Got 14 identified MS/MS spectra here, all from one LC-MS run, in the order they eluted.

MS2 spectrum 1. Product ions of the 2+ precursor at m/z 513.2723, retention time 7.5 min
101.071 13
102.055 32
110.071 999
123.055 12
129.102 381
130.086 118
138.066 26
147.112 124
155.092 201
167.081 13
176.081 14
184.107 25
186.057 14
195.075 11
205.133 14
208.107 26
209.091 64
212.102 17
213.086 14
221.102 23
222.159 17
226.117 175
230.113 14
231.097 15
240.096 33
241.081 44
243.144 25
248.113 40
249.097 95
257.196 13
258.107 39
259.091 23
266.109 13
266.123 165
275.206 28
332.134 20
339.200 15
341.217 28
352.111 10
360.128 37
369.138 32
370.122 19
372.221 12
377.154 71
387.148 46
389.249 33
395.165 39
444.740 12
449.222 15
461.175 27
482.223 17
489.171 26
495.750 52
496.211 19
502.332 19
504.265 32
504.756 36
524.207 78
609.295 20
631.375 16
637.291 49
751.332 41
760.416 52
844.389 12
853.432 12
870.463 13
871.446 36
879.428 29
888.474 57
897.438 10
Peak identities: 101.071 immonium Q; 102.055 immonium E; 110.071 immonium H; 129.102 y1-H2O; 130.086 y1-NH3; 147.112 y1; 230.113 internal QE-CO; 231.097 internal EE-CO; 240.096 internal QE-H2O; 241.081 internal EE-H2O; 243.144 internal NK; 248.113 b2-H2O; 249.097 b2-NH3; 257.196 y2-H2O; 258.107 internal QE; 259.091 internal EE; 266.123 b2; 275.206 y2; 369.138 internal QEE-H2O; 372.221 y3-NH3; 377.154 b3-H2O; 387.148 internal QEE; 389.249 y3; 395.165 b3; 444.740 y7++; 496.211 a4; 502.332 y4; 504.265 prec-H2O++; 504.756 prec-NH3++; 524.207 b4; 609.295 a5; 631.375 y5; 637.291 b5; 751.332 b6; 760.416 y6; 870.463 y7-H2O; 871.446 y7-NH3; 879.428 b7; 888.474 y7
Call: HQEELNKK (0.99)

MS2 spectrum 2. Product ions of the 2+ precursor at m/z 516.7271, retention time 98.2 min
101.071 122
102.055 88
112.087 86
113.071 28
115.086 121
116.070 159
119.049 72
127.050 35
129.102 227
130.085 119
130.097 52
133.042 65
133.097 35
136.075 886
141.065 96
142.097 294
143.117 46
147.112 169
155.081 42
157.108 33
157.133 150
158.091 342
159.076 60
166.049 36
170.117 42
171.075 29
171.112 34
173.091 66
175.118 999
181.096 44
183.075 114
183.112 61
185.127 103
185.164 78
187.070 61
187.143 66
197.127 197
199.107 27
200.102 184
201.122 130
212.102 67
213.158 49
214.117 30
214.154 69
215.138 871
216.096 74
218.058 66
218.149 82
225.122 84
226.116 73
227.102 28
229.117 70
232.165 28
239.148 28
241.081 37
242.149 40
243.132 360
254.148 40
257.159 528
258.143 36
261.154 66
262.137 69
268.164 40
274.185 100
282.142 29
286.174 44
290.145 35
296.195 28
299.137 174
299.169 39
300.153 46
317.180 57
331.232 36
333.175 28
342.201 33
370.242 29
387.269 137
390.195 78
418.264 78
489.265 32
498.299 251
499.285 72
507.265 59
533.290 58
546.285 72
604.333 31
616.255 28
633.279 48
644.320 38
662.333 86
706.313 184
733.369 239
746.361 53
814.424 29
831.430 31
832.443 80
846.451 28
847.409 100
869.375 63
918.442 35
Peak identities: 129.102 y1-H2O; 130.085 y1-NH3; 133.042 immonium C(cam); 136.075 immonium Y; 147.112 y1; 262.137 y2; 299.137 a2; 333.175 y3; 390.195 y4; 489.265 y5; 546.285 y6; 706.313 y7; 869.375 y8
Call: YYC[Carbamidomethyl]GVGADK (0.99)
Likely also present: IATLQEDNK (2+, m/z 516.27): 185.127 b2; 261.154 y2; 286.174 b3; 633.279 y5; 746.361 y6; 847.409 y7; 918.442 y8

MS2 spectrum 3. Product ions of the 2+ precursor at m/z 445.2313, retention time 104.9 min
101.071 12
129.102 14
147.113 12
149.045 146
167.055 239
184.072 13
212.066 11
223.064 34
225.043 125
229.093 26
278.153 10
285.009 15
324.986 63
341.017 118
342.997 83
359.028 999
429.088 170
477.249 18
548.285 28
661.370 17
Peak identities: 101.071 immonium Q; 129.102 y1-H2O; 147.113 y1; 212.066 b2-NH3; 229.093 b2; 278.153 y2; 477.249 y4; 548.285 y5; 661.370 y6
Call: NNLAAQMK (0.90)

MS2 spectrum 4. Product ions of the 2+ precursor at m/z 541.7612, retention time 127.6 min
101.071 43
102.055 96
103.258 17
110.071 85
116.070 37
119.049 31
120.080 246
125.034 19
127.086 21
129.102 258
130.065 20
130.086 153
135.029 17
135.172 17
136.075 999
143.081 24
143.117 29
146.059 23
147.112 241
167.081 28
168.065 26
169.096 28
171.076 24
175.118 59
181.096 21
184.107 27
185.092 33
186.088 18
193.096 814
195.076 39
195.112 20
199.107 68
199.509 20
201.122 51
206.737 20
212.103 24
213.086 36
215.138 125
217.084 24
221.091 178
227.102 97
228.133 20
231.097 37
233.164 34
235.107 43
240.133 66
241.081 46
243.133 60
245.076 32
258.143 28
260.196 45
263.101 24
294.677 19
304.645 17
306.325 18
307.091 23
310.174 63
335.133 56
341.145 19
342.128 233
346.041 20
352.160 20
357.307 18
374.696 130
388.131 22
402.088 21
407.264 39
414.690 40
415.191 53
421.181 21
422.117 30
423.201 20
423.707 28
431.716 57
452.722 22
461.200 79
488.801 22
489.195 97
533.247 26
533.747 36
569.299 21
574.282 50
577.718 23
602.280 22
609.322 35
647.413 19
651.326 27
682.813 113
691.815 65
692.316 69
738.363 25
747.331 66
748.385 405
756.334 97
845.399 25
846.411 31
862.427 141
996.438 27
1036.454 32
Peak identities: 102.055 immonium E; 120.080 immonium F; 129.102 y1-H2O; 130.086 y1-NH3; 136.075 immonium Y; 147.112 y1; 184.107 internal NP-CO; 193.096 a2; 199.107 internal PE-CO; 212.103 internal NP; 221.091 b2; 227.102 internal PE; 235.107 internal DF-CO; 245.076 internal ED; 260.196 y2; 263.101 internal DF; 335.133 b3; 341.145 internal NPE; 342.128 internal PED; 374.696 y6++; 407.264 y3; 423.201 y7-NH3++; 431.716 y7++; 489.195 internal PEDF; 533.247 prec-NH3++; 602.280 internal PEDFI; 651.326 y5; 748.385 y6; 845.399 y7-NH3; 862.427 y7
Call: GYNPEDFIK (0.99)
Source protein: Alpha-1,4 glucan phosphorylase (bma-pygl-1, A0A0K0JKZ9)

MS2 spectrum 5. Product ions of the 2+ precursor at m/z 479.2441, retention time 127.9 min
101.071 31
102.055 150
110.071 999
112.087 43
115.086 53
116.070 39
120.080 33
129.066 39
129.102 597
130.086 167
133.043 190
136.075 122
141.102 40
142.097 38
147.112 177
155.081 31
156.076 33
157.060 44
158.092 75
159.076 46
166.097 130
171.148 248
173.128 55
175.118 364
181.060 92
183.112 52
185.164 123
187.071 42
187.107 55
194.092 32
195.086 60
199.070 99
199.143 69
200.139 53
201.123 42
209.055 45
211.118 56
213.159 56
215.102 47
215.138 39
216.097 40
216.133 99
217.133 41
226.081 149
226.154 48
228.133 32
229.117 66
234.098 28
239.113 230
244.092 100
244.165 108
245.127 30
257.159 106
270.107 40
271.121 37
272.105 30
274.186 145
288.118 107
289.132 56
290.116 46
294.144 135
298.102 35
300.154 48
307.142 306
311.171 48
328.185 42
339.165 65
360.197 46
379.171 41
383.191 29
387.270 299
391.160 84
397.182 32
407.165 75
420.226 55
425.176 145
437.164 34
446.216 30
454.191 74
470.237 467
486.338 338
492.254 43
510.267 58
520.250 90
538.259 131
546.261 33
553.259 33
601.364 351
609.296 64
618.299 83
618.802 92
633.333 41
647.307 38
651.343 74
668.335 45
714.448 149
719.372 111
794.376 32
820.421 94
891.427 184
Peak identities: 102.055 immonium E; 110.071 immonium H; 129.102 y1-H2O; 130.086 y1-NH3; 133.043 immonium C(cam); 147.112 y1; 211.118 a2; 239.113 b2; 270.107 internal TGE-H2O; 288.118 internal TGE; 289.132 y2-H2O; 290.116 y2-NH3; 300.154 internal GEI; 307.142 y2; 397.182 b7-H2O++; 407.165 b4-H2O; 420.226 y3; 425.176 b4; 470.237 prec-H2O++; 510.267 a5; 520.250 b5-H2O; 538.259 b5; 633.333 b6-H2O; 651.343 b6; 719.372 y6; 820.421 y7
Call: HTGEIIC[Carbamidomethyl]K (0.99)

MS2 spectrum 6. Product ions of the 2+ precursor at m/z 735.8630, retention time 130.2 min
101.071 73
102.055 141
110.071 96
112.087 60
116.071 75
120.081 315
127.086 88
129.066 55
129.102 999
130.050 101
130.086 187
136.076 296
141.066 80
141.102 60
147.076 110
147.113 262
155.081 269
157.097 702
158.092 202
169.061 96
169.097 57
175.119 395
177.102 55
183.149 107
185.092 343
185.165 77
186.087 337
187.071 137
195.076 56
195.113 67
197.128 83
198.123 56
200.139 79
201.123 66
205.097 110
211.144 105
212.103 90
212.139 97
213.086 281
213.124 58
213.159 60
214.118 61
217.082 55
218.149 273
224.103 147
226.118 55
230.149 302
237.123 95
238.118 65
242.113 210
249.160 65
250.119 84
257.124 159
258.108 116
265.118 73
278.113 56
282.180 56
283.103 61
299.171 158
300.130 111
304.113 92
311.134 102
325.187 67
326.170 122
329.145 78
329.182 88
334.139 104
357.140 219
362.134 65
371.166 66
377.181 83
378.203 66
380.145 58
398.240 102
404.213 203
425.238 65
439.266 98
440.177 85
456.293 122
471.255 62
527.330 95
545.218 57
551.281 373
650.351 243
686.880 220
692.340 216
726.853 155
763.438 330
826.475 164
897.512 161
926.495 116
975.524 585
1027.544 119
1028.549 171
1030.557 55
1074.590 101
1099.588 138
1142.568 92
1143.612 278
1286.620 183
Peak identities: 102.055 immonium E; 120.081 immonium F; 129.102 y1-H2O; 130.086 y1-NH3; 136.076 immonium Y; 147.113 y1; 157.097 a2; 185.092 b2; 200.139 y2-H2O; 201.123 y2-NH3; 214.118 a3; 218.149 y2; 224.103 b3-H2O; 242.113 b3; 258.108 internal GEA; 304.113 internal SDT; 311.134 b4-H2O; 329.145 b4; 329.182 y3-H2O; 334.139 internal FGE; 357.140 internal PGSD; 362.134 internal DTY-H2O; 378.203 internal TYI; 380.145 internal DTY; 404.213 y4; 545.218 b6; 551.281 y5; 650.351 y6; 692.340 y13++; 726.853 prec-H2O++; 763.438 y7; 926.495 y8; 1027.544 y9; 1142.568 y10; 1286.620 y12
Call: SPGSDTYIVFGEAK (0.90)
Source protein: BMA-ICD-2, isoform b (bma-icd-2, A0A0J9XPL1)

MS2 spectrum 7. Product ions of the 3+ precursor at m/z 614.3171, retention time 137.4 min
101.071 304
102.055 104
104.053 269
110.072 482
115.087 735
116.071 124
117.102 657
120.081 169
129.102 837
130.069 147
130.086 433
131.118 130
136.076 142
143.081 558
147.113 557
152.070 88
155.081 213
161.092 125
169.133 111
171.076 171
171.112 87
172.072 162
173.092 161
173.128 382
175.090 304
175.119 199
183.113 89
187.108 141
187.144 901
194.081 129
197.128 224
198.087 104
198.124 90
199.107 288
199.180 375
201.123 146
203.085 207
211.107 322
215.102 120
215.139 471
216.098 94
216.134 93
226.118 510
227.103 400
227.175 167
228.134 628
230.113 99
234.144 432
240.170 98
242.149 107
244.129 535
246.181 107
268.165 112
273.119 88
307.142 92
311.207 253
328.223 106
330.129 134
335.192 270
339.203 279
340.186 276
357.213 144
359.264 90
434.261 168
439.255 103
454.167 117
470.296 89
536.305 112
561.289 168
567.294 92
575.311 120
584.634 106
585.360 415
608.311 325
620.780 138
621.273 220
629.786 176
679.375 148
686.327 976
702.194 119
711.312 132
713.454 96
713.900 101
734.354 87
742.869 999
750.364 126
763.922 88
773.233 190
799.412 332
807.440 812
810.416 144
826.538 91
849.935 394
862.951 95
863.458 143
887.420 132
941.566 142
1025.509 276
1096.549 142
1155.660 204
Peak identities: 101.071 immonium Q; 102.055 immonium E; 110.072 immonium H; 115.087 a2; 129.102 y1-H2O; 130.086 y1-NH3; 143.081 b2; 147.113 y1; 216.134 a3; 226.118 b3-H2O; 234.144 y2; 244.129 b3; 328.223 internal TLL; 335.192 y3; 339.203 b4-H2O; 357.213 b4; 434.261 y4; 454.167 internal HNSD; 470.296 b5; 608.311 prec-H2O+++; 620.780 y11-H2O++; 621.273 y11-NH3++; 629.786 y11++; 686.327 y12++; 734.354 y13-NH3++; 742.869 y13++; 750.364 y7; 799.412 y14++; 849.935 y15++; 887.420 y8
Call: AATLLLQNEHNSDVTSK (0.99)
Likely also present: MAGSAMYELVR (2+, m/z 614.30): 175.119 y1; 203.085 b2; 679.375 y5; 810.416 y6; 1025.509 y9; 1096.549 y10

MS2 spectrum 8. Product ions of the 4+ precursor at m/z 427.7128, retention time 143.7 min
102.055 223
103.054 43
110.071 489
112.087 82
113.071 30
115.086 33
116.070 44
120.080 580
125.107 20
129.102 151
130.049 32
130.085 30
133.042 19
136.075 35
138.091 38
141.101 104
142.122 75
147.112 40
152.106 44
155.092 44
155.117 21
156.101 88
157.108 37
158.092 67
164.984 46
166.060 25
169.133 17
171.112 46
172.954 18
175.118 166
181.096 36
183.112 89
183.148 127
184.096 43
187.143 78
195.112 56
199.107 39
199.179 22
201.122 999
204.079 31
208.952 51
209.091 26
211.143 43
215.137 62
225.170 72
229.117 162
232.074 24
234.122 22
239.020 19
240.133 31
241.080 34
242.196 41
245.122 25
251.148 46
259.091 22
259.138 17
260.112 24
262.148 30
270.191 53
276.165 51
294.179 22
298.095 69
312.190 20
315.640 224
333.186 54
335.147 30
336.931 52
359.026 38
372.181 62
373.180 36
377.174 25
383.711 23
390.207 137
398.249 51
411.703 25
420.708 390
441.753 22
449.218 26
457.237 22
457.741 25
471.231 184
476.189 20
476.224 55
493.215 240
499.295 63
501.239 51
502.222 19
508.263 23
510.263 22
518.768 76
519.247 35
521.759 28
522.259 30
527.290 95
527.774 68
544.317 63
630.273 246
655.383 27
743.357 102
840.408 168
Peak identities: 102.055 immonium E; 112.087 immonium R-NH3; 120.080 immonium F; 157.108 y1-H2O; 158.092 y1-NH3; 175.118 y1; 242.196 a2; 259.138 y2-NH3; 262.148 b6+++; 270.191 b2; 276.165 y2; 373.180 y3-NH3; 383.711 b6-H2O++; 390.207 y3; 398.249 b3; 457.237 b7++; 457.741 b7++ iso1; 499.295 a4; 501.239 y4-H2O; 502.222 y4-NH3; 510.263 b4-NH3; 519.247 y4; 521.759 b8++; 522.259 b8++ iso1; 527.290 b4; 655.383 b5
Call: RIQEKEEEFENTR (0.99)

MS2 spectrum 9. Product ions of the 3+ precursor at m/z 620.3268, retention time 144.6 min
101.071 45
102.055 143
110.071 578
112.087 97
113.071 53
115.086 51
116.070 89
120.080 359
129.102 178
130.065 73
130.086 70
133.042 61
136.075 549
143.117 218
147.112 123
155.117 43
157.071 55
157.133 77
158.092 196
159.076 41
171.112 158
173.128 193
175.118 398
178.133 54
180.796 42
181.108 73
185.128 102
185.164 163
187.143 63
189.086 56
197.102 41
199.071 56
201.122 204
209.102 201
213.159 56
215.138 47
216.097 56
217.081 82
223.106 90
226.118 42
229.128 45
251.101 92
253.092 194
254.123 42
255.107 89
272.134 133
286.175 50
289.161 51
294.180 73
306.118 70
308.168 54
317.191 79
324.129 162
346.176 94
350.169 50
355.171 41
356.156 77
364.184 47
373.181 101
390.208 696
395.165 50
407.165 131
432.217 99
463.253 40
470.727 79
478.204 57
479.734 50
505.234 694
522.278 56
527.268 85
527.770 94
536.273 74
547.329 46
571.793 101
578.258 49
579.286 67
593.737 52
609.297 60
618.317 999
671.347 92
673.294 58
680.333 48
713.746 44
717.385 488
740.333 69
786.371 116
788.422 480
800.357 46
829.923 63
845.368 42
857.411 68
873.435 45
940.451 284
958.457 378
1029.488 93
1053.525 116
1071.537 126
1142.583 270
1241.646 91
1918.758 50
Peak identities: 110.071 immonium H; 112.087 immonium R-NH3; 136.075 immonium Y; 143.117 internal VA-CO; 157.133 internal IA-CO; 158.092 y1-NH3; 171.112 internal VA; 173.128 a2; 175.118 y1; 181.108 internal AH-CO; 185.128 internal IA; 185.164 internal VI-CO; 187.143 internal TI-CO; 189.086 internal DT-CO; 199.071 internal DT-H2O; 201.122 b2; 209.102 internal AH; 213.159 internal VI; 215.138 internal TI; 216.097 internal TN; 217.081 internal DT; 223.106 internal SY-CO; 251.101 internal SY; 253.092 internal HD; 272.134 y2-NH3; 286.175 internal ATI; 289.161 y2; 308.168 internal VAH; 324.129 internal AHD; 346.176 b3-H2O; 350.169 internal SYV; 364.184 b3; 373.181 y3-NH3; 390.208 y3; 395.165 internal AHDA; 463.253 b4; 470.727 b9-H2O++; 479.734 b9++; 505.234 y4; 527.268 b10-H2O++; 527.770 b10-H2O++ iso1; 536.273 b10++; 571.793 b11++; 618.317 y5; 671.347 b6; 717.385 y6; 786.371 b7; 788.422 y7; 829.923 y15++; 857.411 b8; 873.435 y16++; 940.451 b9-H2O; 958.457 b9; 1053.525 b10-H2O; 1071.537 b10; 1142.583 b11; 1241.646 b12
Call: LSYVAHDATIAVIDTNR (0.99)
Source protein: Actin-related protein 2/3 complex subunit (Bma-arx-3, A0A1P6BM25)

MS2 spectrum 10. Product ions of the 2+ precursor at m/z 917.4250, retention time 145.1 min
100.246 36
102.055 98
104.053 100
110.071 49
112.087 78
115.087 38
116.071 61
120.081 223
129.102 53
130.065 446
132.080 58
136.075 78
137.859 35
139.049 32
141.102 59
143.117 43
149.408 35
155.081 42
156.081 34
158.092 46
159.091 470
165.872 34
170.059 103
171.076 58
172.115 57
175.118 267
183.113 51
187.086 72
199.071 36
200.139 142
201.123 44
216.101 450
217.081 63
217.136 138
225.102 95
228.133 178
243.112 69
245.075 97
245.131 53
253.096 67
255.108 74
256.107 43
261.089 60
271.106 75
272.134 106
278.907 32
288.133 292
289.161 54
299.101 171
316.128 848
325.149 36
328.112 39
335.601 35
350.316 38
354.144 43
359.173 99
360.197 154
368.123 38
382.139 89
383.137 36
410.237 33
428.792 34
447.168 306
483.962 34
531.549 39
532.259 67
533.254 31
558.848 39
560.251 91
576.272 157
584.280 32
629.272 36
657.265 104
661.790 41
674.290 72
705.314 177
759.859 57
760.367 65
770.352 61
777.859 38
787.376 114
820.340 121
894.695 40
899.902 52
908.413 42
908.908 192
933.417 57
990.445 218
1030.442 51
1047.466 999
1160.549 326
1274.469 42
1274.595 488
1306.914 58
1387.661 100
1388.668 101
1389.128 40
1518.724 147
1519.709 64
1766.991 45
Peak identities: 102.055 immonium E; 104.053 immonium M; 112.087 immonium R-NH3; 158.092 y1-NH3; 159.091 immonium W; 175.118 y1; 199.071 internal ES-H2O; 200.139 internal IN-CO; 217.081 internal ES; 217.136 internal MI-CO; 228.133 internal IN; 245.075 internal DE; 245.131 internal MI; 261.089 internal EM; 272.134 y2-NH3; 288.133 a2; 289.161 y2; 316.128 b2; 359.173 internal MIN; 360.197 y3; 447.168 b3; 532.259 a4; 560.251 b4; 576.272 y5; 657.265 b5-NH3; 674.290 b5; 705.314 y6; 759.859 y14++; 760.367 y14++ iso1; 770.352 b6-NH3; 787.376 b6; 820.340 y7; 908.413 prec-H2O++; 908.908 prec-NH3++; 933.417 y8; 990.445 y9; 1030.442 y10-NH3; 1047.466 y10; 1160.549 y11; 1274.595 y12; 1518.724 y14
Call: WEMINIGGLDESEANR (0.99)
Source protein: Uncharacterized protein (Bm10070, A0A4E9FMT7)

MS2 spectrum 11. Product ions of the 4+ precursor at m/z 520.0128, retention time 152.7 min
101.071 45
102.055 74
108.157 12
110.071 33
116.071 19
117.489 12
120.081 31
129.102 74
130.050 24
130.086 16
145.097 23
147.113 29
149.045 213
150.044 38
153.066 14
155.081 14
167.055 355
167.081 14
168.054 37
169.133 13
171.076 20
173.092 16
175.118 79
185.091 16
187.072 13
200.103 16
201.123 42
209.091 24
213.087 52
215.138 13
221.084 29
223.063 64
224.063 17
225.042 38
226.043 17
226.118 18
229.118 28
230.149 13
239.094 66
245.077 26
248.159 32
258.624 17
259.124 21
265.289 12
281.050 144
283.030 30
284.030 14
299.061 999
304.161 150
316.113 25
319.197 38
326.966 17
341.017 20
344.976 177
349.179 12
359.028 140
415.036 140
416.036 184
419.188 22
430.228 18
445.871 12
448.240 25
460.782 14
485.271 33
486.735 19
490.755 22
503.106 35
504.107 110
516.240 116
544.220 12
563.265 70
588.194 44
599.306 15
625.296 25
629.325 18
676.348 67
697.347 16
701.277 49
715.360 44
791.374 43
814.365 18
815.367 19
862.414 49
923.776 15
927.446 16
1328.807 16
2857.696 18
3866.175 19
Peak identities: 101.071 immonium Q; 102.055 immonium E; 116.071 y2-NH3++; 129.102 y1-H2O; 130.086 y1-NH3; 147.113 y1; 226.118 b2-NH3; 230.149 y2-H2O; 248.159 y2; 319.197 y3; 349.179 b6-H2O++; 430.228 y4-H2O; 448.240 y4; 485.271 b4; 486.735 y9-H2O++; 563.265 y5; 599.306 b11-H2O++; 625.296 y12++; 676.348 y6; 697.347 b6-H2O; 715.360 b6; 791.374 y7; 862.414 y8
Call: NKLETELSTAQADLDEATK (0.90)

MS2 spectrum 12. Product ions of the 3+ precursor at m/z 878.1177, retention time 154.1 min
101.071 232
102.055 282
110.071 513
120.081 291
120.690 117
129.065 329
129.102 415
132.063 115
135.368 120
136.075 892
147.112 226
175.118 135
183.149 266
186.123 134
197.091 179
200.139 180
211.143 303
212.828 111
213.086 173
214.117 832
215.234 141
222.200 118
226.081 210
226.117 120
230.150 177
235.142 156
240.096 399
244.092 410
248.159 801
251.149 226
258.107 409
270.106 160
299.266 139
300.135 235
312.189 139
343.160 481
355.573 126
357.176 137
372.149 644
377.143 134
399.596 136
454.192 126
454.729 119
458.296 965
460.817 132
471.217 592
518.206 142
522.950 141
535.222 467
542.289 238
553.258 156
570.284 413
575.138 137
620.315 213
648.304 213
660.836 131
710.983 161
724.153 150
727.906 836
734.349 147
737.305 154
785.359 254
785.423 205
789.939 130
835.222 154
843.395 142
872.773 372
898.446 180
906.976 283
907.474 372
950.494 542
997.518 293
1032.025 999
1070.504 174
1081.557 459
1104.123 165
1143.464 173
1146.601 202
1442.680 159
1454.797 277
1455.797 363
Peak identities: 101.071 immonium Q; 102.055 immonium E; 110.071 immonium H; 129.102 y1-H2O; 136.075 immonium Y; 147.112 y1; 183.149 internal PI-CO; 186.123 a2; 197.091 b2-NH3; 211.143 internal PI; 213.086 internal DP; 214.117 b2; 226.081 internal NE-H2O; 230.150 y2-H2O; 240.096 internal EQ-H2O; 244.092 internal NE; 248.159 y2; 251.149 internal HI; 258.107 internal EQ; 270.106 internal DPG; 312.189 internal PIT; 343.160 b3; 357.176 internal EQV; 372.149 internal NEQ; 454.192 b4-NH3; 458.296 y4; 471.217 b4; 535.222 internal PGDQH; 542.289 a5; 553.258 b5-NH3; 570.284 b5; 648.304 internal PGDQHI; 727.906 y13++; 785.423 y14++; 906.976 y17++; 907.474 y17++ iso1; 950.494 y18++; 1032.025 y19++; 1081.557 y20++; 1454.797 y13; 1455.797 y13 iso1
Call: VNEQVYSGSVDPGDQHIHLVPITK (0.90)

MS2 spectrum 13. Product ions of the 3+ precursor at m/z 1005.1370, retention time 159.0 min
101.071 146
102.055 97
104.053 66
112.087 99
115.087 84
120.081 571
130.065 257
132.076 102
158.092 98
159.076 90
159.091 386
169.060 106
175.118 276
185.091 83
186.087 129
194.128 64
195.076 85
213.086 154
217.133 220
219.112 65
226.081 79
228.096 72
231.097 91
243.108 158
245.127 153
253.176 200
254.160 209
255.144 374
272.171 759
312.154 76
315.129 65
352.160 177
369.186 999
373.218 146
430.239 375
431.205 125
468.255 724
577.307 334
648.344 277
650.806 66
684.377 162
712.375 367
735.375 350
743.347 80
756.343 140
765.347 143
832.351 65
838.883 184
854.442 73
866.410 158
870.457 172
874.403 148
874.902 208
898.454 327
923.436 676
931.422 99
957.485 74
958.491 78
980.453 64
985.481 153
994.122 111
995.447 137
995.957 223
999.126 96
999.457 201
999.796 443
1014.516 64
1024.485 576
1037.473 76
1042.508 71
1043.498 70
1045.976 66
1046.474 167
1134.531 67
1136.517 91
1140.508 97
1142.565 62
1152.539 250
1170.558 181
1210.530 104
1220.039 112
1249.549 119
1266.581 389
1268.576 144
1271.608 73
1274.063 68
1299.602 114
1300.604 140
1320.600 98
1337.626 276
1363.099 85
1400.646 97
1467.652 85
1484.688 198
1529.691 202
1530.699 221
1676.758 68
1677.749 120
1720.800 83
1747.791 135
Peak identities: 101.071 immonium Q; 102.055 immonium E; 104.053 immonium M; 112.087 immonium R-NH3; 120.081 immonium F; 158.092 y1-NH3; 159.076 internal TG; 159.091 immonium W; 175.118 y1; 185.091 internal PD-CO; 186.087 internal GQ; 213.086 internal PD; 217.133 internal PF-CO; 219.112 internal FA; 231.097 internal ET; 243.108 internal NQ; 245.127 internal PF; 254.160 b2; 255.144 y2-NH3; 272.171 y2; 312.154 internal PDV; 315.129 internal GQE; 352.160 b3-NH3; 369.186 b3; 373.218 y3; 430.239 y4; 431.205 internal PFW; 468.255 b4; 577.307 y5; 648.344 y6; 684.377 a6; 712.375 b6; 735.375 y7; 756.343 b13-H2O++; 765.347 b13++; 838.883 b14++; 866.410 y8; 870.457 a7; 874.403 b15++; 874.902 b15++ iso1; 898.454 b7; 923.436 y9; 931.422 b16++; 957.485 a8; 958.491 a8 iso1; 985.481 b8; 995.447 b17++; 995.957 b17++ iso1; 999.126 prec-H2O+++; 999.457 prec-NH3+++; 999.796 prec-NH3+++ iso1; 1014.516 a9; 1024.485 y10; 1037.473 b18-NH3++; 1042.508 b9; 1045.976 b18++; 1134.531 y11-H2O; 1142.565 a10; 1152.539 y11; 1170.558 b10; 1210.530 b22-NH3++; 1249.549 y12-NH3; 1266.581 y12; 1271.608 a11; 1299.602 b11; 1300.604 b11 iso1; 1320.600 y13-NH3; 1337.626 y13; 1363.099 b25-NH3++; 1400.646 b12; 1467.652 y14-NH3; 1484.688 y14; 1529.691 b13; 1530.699 b13 iso1; 1676.758 b14; 1677.749 b14 iso1; 1747.791 b15
Call: RPDVPFWSGQETEFANQTGMSAFGTPR (0.99)
Source protein: Uncharacterized protein (Bma-clik-1, A0A7I4NMH9)

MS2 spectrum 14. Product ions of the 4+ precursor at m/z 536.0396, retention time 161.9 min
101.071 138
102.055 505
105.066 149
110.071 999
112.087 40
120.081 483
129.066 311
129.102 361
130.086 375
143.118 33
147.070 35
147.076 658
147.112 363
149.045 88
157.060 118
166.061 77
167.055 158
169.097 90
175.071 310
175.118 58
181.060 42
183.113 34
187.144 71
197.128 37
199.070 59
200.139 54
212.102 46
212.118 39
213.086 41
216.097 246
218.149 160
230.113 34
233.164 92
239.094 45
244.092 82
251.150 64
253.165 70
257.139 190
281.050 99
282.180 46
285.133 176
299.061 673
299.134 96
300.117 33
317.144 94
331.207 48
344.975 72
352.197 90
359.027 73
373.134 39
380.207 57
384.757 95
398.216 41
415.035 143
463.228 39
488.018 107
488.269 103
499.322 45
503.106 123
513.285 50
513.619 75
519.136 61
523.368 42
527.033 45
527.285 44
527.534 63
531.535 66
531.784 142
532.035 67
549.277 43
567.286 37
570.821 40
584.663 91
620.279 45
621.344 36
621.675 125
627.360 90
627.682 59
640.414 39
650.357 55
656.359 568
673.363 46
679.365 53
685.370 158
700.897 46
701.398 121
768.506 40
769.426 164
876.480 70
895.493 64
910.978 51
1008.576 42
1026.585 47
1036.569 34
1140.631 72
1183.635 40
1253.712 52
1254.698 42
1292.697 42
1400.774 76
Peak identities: 101.071 immonium Q; 102.055 immonium E; 110.071 immonium H; 112.087 immonium R-NH3; 120.081 immonium F; 129.102 y1-H2O; 130.086 y1-NH3; 147.076 a2; 147.112 y1; 157.060 b2-H2O; 169.097 internal PA; 175.071 b2; 200.139 y2-H2O; 212.102 internal QT-H2O; 216.097 internal SQ; 218.149 y2; 230.113 internal QT; 244.092 b3-H2O; 251.150 internal IH; 257.139 internal HF-CO; 282.180 internal PAI; 285.133 internal HF; 299.134 internal SQT-H2O; 317.144 internal SQT; 352.197 internal TIH; 373.134 b4-NH3; 384.757 y7++; 398.216 internal IHF; 499.322 y5; 513.285 y13+++; 513.619 y13+++ iso1; 531.535 prec-H2O++++; 531.784 prec-NH3++++; 532.035 prec-NH3++++ iso1; 570.821 y10++; 584.663 y15+++; 627.360 y11++; 656.359 y17+++; 685.370 y18+++; 700.897 y12++; 768.506 y7; 769.426 y13++; 1008.576 y9-H2O; 1026.585 y9; 1140.631 y10; 1253.712 y11; 1400.774 y12
Call: SSSQTIHFLNEELRPAIAK (0.99)
Source protein: Adenylosuccinate lyase (bma-adsl-1, A0A0I9N4H5)

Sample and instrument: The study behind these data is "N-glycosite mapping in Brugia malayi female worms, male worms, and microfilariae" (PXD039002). The sample was obtained from Brugia malayi. Experimental condition: material: whole worms; time: adult male; treatment: PNGase F deglycosylation in 18O water; extract: total tryptic peptides (no enrichment). The proteins had been digested by trypsin. The peptides were measured on Q Exactive.